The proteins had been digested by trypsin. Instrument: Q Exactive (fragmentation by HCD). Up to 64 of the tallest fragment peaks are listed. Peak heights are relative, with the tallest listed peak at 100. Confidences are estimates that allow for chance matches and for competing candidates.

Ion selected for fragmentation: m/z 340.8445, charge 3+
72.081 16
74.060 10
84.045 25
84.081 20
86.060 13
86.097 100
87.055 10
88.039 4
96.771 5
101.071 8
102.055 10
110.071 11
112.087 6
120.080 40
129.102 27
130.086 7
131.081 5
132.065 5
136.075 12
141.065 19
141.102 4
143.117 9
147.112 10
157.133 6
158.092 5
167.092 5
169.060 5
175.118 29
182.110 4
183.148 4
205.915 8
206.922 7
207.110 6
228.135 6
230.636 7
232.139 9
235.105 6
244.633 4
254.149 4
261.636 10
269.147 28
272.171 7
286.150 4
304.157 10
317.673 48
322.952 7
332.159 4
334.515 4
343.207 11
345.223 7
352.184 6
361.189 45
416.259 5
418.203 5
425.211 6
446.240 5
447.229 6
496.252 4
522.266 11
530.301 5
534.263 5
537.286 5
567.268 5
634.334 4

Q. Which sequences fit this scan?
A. {"EGLSPH[Carbamidomethyl]APR": "highly likely, 90%"}

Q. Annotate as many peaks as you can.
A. imm(E-H2O) (84.045), imm(L/I) (86.097), a1 (102.055), imm(H) (110.071), imm(R-NH3) (112.087), y1-NH3 (158.092), b2-H2O (169.060), y1 (175.118), y4++ (269.147), y2 (272.171), y5++ (317.673), y3 (343.207), y6-H2O++ (352.184), y6++ (361.189), y8++ (446.240), y4 (537.286), y5 (634.334)

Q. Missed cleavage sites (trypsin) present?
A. It has none.

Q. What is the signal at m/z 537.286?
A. Peak m/z 537.286 -> y4: the last 4 residues (HAPR), charge 1+.

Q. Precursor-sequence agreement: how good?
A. Using the theoretical m/z of 340.8456, one obtains an error of -3.1 ppm.

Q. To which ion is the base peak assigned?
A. Assignment for m/z 86.097: imm(L/I), i.e. the immonium ion of leucine or isoleucine.